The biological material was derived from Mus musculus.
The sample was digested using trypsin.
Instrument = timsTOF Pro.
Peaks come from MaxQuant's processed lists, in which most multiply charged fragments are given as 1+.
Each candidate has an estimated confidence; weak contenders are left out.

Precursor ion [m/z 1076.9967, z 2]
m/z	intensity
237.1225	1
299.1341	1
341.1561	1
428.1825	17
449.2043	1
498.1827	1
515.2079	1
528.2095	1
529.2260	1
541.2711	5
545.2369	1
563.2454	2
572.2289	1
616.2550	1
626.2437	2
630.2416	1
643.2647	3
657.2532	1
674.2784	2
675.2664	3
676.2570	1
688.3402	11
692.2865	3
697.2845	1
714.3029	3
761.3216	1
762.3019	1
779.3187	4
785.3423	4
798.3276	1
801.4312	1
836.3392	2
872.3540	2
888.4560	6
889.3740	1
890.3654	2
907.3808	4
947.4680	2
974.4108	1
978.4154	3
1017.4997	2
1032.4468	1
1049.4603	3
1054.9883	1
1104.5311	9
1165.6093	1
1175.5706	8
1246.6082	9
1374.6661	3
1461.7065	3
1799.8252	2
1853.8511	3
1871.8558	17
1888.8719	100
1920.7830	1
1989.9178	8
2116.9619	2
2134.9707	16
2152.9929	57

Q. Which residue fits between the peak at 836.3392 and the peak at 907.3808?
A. Observed difference: 71.0416. Matching residue: alanine (A). Residue mass: 71.0371.

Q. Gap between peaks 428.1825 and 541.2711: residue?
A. Subtraction gives 113.0886, which matches the residue mass of leucine or isoleucine (L/I) (113.0841).

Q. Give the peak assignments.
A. [(341.16, "y3 +NHA"), (428.18, "y4 +S"), (541.27, "y5 +I"), (688.34, "y6 +F"), (801.43, "y7 +L"), (888.46, "y8 +S"), (1017.50, "y9 +E"), (1104.53, "y10 +S"), (1175.57, "y11 +A"), (1246.61, "y12 +A"), (1374.67, "y14 +GA"), (1461.71, "y15 +S"), (1888.87, "y19"), (1989.92, "y20 +T"), (449.20, "b4"), (563.25, "b5 +N"), (692.29, "b6 +E"), (779.32, "b7 +S"), (836.34, "b8 +G"), (907.38, "b9 +A"), (978.42, "b10 +A"), (1049.46, "b11 +A"), (1871.86, "y19-NH3"), (545.24, "b5-H2O"), (674.28, "b6-H2O"), (675.27, "b6-NH3"), (762.30, "b7-NH3"), (889.37, "b9-H2O"), (237.12, "a2"), (299.13, "int PSN"), (515.21, "int PSNES"), (572.23, "int PSNESG")]

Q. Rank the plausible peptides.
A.
  YTPSNESGAAASESLFISNHA (very strong, 99%)

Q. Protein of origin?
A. Fructose-bisphosphate aldolase (Aldoart2, A6ZI47), residues 343 to 363.

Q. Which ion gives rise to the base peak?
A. What appears at m/z 1888.8719 is y19, namely the last 19 residues (PSNESGAAASESLFISNHA), charge 1+.

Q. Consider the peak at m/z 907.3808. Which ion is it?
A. Ion b9 is the peak at m/z 907.3808: the first 9 residues (YTPSNESGA), charge 1+.